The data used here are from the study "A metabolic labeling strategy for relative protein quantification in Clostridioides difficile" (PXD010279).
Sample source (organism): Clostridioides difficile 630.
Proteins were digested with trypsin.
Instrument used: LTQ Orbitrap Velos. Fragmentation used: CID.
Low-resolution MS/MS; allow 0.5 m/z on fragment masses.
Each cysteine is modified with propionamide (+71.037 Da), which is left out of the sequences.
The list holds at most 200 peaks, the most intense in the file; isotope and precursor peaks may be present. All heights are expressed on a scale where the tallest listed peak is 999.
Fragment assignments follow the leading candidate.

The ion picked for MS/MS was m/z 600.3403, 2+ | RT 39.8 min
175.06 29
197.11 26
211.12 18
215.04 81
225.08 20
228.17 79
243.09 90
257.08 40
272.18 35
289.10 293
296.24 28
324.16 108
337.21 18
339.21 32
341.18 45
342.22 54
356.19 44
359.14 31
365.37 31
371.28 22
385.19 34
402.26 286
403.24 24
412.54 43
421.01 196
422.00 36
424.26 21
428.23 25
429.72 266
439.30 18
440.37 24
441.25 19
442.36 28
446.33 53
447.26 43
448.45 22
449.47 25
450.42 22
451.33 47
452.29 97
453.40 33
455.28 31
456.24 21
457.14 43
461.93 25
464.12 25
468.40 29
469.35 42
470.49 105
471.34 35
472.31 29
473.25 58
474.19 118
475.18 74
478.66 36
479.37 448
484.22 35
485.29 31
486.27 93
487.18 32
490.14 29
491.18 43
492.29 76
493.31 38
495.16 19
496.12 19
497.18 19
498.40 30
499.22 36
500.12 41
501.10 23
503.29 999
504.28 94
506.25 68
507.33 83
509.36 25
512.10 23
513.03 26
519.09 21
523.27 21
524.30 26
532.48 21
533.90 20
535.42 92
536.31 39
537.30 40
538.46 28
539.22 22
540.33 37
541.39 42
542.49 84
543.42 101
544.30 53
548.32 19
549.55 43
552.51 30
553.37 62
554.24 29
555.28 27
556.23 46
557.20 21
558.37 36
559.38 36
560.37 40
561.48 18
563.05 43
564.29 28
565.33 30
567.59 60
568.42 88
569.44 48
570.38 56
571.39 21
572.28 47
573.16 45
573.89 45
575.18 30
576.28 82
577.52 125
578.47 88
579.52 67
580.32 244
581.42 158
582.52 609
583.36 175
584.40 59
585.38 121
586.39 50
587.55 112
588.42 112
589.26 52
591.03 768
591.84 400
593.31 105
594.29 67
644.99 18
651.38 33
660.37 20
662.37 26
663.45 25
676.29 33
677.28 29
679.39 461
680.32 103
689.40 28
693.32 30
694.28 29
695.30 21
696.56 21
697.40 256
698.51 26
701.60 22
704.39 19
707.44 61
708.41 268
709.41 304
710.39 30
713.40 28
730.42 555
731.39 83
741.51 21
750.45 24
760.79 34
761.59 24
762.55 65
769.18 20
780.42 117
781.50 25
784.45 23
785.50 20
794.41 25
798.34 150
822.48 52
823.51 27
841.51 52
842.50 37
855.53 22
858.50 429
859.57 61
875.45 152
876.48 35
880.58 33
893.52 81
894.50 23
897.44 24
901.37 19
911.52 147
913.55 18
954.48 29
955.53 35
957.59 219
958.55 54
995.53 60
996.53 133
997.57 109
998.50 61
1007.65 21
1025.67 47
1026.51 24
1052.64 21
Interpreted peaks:
175.06	y1
225.08	b2-H2O
243.09	b2
289.10	y2
324.16	b3-H2O
342.22	b3
402.26	y3
403.24	y3 isotope
429.72	y7^2+
452.29	b4-H2O
453.40	b4-H2O isotope
479.37	y8^2+
486.27	y4-NH3
487.18	y4-NH3 isotope
503.29	y4
504.28	y4 isotope
580.32	b5-H2O
585.38	y5-NH3
586.39	y5-NH3 isotope
591.03	parent-H2O^2+
679.39	b6-H2O
697.40	b6
698.51	b6 isotope
730.42	y6
731.39	y6 isotope
780.42	b7-H2O
798.34	b7
858.50	y7
859.57	y7 isotope
893.52	b8-H2O
911.52	b8
957.59	y8
958.55	y8 isotope
1052.64	y9-H2O
Interpretation: EIVQQVTLNR
Probability correct: 99%
Modified residues: none
Calculated monoisotopic mass: 1198.6670 Da
Intensity explained: 44%
Bond coverage: 7 of 9
Species: Clostridioides difficile